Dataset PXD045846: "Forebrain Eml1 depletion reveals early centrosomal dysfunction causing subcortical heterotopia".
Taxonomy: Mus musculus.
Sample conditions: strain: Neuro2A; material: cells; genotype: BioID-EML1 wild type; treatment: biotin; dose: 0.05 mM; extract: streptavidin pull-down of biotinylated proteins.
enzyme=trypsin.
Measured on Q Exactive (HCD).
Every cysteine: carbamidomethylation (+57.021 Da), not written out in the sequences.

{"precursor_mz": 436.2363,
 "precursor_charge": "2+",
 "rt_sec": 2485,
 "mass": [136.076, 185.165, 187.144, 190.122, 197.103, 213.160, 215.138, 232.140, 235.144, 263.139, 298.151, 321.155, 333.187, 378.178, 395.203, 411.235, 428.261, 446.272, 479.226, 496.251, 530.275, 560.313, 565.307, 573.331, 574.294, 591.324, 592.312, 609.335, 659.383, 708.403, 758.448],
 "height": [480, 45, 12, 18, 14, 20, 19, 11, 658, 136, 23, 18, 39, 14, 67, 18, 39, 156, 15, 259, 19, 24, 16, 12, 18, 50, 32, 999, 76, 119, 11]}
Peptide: YVLTGRY
How sure: secure, 99%
Close rivals: none found
Mods: none
Precursor mass error: -2.2 ppm
Explained intensity: 87%
Bonds covered: 4 of 6
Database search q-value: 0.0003
Protein: Streptavidin (P22629)
Residues: 78-84
Neutral mass: 870.458 Da
Peptide ends: one end was not made by the enzyme
Order not shown by the fragments: G5-Y7
Assigned peaks: y3 = 395.203; y4 = 496.251; y5 = 609.335; y6 = 708.403; b2 = 263.139; y2-NH3 = 321.155; y3-NH3 = 378.178; y4-NH3 = 479.226; y5-H2O = 591.324; y5-NH3 = 592.312; a2 = 235.144; internal VL-CO = 185.165; internal LT-CO = 187.144; internal VL = 213.160; internal LT = 215.138; internal LTGR = 428.261; immonium Y = 136.076